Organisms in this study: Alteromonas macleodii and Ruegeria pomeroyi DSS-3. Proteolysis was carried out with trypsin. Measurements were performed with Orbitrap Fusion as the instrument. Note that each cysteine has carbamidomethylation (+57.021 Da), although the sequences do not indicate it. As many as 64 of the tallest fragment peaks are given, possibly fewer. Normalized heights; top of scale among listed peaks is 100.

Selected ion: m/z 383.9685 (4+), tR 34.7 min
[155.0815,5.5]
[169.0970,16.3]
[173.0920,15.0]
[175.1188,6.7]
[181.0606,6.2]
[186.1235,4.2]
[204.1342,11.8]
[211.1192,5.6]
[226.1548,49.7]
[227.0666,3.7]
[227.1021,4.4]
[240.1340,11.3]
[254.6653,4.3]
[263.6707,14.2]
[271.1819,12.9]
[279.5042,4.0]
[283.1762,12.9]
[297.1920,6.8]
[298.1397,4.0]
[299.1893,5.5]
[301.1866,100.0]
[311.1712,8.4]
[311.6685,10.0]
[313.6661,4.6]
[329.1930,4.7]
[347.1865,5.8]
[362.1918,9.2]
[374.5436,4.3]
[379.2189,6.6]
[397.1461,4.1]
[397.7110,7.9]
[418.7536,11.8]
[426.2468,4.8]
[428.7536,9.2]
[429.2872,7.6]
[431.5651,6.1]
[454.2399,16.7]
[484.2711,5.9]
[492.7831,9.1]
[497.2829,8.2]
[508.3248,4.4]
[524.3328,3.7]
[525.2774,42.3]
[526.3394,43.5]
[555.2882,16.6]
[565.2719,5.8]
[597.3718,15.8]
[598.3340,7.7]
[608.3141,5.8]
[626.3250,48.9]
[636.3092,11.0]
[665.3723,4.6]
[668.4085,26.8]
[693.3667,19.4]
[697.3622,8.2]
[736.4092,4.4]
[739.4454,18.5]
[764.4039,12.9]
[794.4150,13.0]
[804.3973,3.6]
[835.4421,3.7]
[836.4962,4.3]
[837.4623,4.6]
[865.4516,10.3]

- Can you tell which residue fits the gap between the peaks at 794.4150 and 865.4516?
  Measured gap 71.0366 versus residue mass 71.0371: a match to alanine (A).

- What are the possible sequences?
  ATARPEAPAAAPKPGK (prob. 0.99)

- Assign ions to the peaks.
  y3 301.19, internal PK 226.15, b6 626.33, y5 526.34, y7 668.41, y8 739.45, internal ARPE 454.24, internal AP 169.10, y6 597.37, b2 173.09, y5^2 263.67, b8 794.42, y3-H2O 283.18, y9^2 418.75, y2 204.13, internal APA 240.13, b9 865.45, internal APAA 311.17, b5 497.28, b7 697.36, b8^2 397.71, a6 598.33, internal APK 297.19, b6-H2O 608.31, b2-H2O 155.08, y6^2 299.19, internal TARP 426.25, internal TAR 329.19, b14^2 665.37, b6^2 313.67, a9 837.46, internal PE 227.10, y9 836.50, y2-H2O 186.12, internal PEA 298.14, y9^3 279.50

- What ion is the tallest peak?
  m/z: 301.1866 | Ion: y3 | Description: the last 3 residues (PGK), charge 1+